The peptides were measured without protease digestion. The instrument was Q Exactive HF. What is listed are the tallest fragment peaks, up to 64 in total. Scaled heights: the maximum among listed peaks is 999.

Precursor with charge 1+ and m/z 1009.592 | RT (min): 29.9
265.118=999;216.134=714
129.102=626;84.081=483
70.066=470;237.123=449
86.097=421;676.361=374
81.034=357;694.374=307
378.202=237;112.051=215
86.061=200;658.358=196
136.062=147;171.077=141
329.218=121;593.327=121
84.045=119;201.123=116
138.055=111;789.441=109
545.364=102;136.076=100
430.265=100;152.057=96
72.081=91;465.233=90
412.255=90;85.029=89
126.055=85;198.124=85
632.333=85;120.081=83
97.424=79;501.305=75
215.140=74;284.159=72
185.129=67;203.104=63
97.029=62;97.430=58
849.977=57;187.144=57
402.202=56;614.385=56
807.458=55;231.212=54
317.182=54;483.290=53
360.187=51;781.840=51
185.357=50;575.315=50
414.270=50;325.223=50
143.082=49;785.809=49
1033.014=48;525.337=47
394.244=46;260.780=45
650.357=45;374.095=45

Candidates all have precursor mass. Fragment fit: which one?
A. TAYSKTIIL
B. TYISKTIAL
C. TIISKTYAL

Which one? B, TYISKTIAL. Counting the matched b and y ions gives 0 for A, 7 for B and 2 for C.

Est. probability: 99%
Peak labels:
265.118	b2
84.081	imm(K-NH3)
237.123	a2
86.097	imm(L/I)
676.361	b6-H2O
694.374	b6
378.202	b3
329.218	int ISK
593.327	b5
789.441	b7-H2O
545.364	y5
136.076	imm(Y)
430.265	int ISKT
465.233	b4
185.129	y2-H2O
614.385	y6-H2O
807.458	b7
317.182	int SKT
575.315	b5-H2O
414.270	int KTIA